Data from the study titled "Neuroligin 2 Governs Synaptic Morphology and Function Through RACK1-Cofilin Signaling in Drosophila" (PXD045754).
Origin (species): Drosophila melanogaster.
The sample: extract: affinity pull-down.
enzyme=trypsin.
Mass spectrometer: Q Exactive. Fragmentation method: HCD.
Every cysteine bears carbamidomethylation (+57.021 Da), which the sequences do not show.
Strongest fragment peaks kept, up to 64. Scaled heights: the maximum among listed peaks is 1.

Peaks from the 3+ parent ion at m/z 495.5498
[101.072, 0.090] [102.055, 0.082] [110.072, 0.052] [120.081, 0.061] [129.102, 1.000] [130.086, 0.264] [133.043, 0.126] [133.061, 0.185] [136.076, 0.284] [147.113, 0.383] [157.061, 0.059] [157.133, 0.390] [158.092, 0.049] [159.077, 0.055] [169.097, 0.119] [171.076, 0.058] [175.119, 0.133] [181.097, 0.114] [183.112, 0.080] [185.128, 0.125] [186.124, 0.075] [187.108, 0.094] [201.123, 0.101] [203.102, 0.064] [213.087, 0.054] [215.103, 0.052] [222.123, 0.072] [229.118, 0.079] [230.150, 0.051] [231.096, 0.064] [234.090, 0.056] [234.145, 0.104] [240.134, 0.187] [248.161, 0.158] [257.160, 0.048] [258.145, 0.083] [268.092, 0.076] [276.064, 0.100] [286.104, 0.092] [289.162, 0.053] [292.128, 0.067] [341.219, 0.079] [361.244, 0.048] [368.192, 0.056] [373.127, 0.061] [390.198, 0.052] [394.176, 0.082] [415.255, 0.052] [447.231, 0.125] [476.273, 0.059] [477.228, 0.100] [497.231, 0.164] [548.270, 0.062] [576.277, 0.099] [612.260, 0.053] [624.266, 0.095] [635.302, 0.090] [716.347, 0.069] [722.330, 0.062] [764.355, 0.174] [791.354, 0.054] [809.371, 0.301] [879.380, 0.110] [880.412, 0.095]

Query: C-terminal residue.
K (lysine).

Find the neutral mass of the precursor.
1483.628 Da, from (m/z − 1.00728) × 3.

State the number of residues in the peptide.
The peptide is 13 residues long.

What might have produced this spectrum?
VDCTEAGKETCSK
Probability: 99%

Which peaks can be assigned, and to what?
147.113 y1, 234.145 y2, 394.176 y3, 624.266 y5, 880.412 y8, 215.103 b2, 129.102 y1-H2O, 130.086 y1-NH3, 187.108 a2, 102.055 E immonium, 133.043 C(cam) immonium